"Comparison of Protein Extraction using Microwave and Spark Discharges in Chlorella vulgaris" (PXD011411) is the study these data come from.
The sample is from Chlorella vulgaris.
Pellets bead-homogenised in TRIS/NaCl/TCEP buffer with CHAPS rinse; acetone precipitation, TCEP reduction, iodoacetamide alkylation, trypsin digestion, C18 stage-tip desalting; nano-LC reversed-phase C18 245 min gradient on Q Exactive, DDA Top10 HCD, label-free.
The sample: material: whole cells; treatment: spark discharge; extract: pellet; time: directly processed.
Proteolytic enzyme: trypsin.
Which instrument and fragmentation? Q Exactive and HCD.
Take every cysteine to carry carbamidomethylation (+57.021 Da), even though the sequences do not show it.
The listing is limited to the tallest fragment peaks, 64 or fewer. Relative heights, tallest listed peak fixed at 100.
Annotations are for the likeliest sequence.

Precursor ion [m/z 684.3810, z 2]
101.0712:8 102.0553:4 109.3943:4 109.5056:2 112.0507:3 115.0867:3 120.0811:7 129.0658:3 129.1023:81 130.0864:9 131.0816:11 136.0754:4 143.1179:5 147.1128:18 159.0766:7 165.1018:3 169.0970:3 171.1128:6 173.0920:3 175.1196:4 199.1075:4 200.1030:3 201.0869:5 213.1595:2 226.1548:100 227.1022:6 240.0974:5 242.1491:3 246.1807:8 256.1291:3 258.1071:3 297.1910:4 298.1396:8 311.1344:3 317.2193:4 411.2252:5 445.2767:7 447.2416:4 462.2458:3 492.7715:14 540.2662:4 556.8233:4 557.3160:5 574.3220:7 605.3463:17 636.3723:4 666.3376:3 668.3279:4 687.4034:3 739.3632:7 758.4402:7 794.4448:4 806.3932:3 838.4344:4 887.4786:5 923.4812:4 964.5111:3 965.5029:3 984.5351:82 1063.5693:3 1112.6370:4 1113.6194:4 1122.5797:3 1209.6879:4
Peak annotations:
y1 +K: 147.11
y2 +V: 246.18
y3 +A: 317.22
y4 +Q: 445.28
y5 +E: 574.32
y6 +I: 687.40
y7 +A: 758.44
y8 +E: 887.48
y9 +P: 984.54
y9^2: 492.77
y10 +K: 1112.64
y10^2: 556.82
y11 +P: 1209.69
y11^2: 605.35
b2 +SA: 159.08
b3 +P: 256.13
b8: 794.44
b9 +E: 923.48
b9^2: 462.25
b11 +QA: 1122.58
y1-H2O: 129.10
y1-NH3: 130.09
a2: 131.08
int. APK: 297.19
int. PEA: 298.14
int. PEAI: 411.23
int. PEAIE: 540.27
int. PKPEAI: 636.37
int. PEAIEQ: 668.33
Imm-Q: 101.07
Imm-E: 102.06
Peptide: SAPKPEAIEQAVK
Confidence: 0.99
Other candidates: none in contention
Error: +1.3 ppm; From protein: CP12 domain-containing protein (D9Q98_003422, A0A9D4TT36); Residues: 34-46; Organism: Chlorella vulgaris; Stretches of unproven order: S1-A2